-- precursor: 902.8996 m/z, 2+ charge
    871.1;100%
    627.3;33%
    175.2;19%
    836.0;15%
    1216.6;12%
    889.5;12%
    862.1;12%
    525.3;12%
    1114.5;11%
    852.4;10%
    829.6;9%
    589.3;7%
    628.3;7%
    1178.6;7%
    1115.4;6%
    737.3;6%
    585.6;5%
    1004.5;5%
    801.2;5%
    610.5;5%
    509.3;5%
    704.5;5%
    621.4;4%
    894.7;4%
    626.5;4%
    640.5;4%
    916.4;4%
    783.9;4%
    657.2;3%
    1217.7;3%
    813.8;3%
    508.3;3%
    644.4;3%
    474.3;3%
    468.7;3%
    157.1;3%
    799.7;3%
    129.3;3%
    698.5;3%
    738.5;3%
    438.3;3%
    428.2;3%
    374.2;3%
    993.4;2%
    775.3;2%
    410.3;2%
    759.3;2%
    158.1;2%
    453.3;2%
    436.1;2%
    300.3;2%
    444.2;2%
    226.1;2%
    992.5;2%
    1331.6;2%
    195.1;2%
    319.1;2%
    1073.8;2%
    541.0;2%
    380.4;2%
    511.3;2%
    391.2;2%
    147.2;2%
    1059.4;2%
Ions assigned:
  157.1 y1-H2O
  175.2 y1
  300.3 b3-H2O
  374.2 y3-NH3
  391.2 y3
  474.3 b4
  589.3 b5
  627.3 y5
  628.3 y5 M+1
  889.5 y7
  916.4 b8
  1004.5 y8
  1178.6 b10
  1216.6 y10
  1217.7 y10 M+1
  1331.6 y11
Interpretation: LM[Oxidation]GRDPDDFDHVTDR (confidence 0.99)
Mods: oxidation on M2
Precursor error: +0.0 ppm
Bonds covered: 7 of 14
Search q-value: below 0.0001
Protein match: dTDP-glucose 4,6-dehydratase (rmlB, A0QSK6)
Order taken from the database: L1-R4, P6-D7, F9-D10, H11-V12, T13-D14

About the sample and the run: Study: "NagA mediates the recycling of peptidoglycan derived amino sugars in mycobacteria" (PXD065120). This sample is of Mycolicibacterium smegmatis origin. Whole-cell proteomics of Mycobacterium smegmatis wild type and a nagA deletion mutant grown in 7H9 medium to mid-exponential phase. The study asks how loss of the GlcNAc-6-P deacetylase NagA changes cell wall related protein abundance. Recorded for this sample: material: whole cells; medium: Middlebrook 7H9; time: mid-exponential phase (OD600 0.8); genotype: wild type. Proteins were subjected to digestion with trypsin. MS used: Orbitrap Fusion. MS2 resolution: low (0.5 m/z tolerance).